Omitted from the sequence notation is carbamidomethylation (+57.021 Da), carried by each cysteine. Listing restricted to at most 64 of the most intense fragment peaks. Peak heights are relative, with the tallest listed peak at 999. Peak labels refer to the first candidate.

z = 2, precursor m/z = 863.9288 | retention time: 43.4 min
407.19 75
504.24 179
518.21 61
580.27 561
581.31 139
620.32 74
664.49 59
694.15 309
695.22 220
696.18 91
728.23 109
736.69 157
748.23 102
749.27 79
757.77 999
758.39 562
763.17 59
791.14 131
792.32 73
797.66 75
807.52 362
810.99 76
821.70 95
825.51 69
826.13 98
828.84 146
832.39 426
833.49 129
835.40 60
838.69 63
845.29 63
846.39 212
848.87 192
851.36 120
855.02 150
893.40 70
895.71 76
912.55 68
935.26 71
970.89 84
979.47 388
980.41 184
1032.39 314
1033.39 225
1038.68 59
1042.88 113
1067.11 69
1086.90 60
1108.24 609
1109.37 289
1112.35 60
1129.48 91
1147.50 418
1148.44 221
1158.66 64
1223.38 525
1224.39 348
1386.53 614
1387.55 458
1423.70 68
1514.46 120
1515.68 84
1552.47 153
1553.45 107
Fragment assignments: 580.27 (y4); 832.39 (y6 +HD); 979.47 (y7 +F); 1108.24 (y8 +E); 1223.38 (y9 +D); 1386.53 (y10 +Y); 694.15 (y10++); 1514.46 (y11 +K); 757.77 (y11++); 807.52 (y12++ +V); 504.24 (b4); 748.23 (b6 +DE); 1032.39 (b8 +FH); 1147.50 (b9 +D); 1423.70 (b11 +YL); 1552.47 (b12 +E); 1129.48 (b9-H2O); 855.02 (p-H2O++); 581.31 (y4 M+1); 833.49 (y6 M+1); 980.41 (y7 M+1); 1033.39 (b8 M+1); 1109.37 (y8 M+1); 1148.44 (b9 M+1); 1224.39 (y9 M+1); 1387.55 (y10 M+1); 1553.45 (b12 M+1)
Suggested sequence: LVKYDEFHDYLER - firm
Molecular formula: C80H115N19O24
Mass error: +3.9 ppm
Protein: Ubiquitin carboxyl-terminal hydrolase 47 (USP47, Q96K76)
Protein positions: 658-670
Neutral mass: 1725.843 Da

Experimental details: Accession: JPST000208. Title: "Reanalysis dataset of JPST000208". Species sampled: Homo sapiens. Sample conditions: material: cultured cells; health: colorectal cancer; mixed cell lines: SW480 (non-metastatic) and SW620 (metastatic). Proteolysis: trypsin. The mass spectrometer used for acquisition was LTQ Orbitrap Velos. The fragment scans are low resolution (about ±0.5 m/z).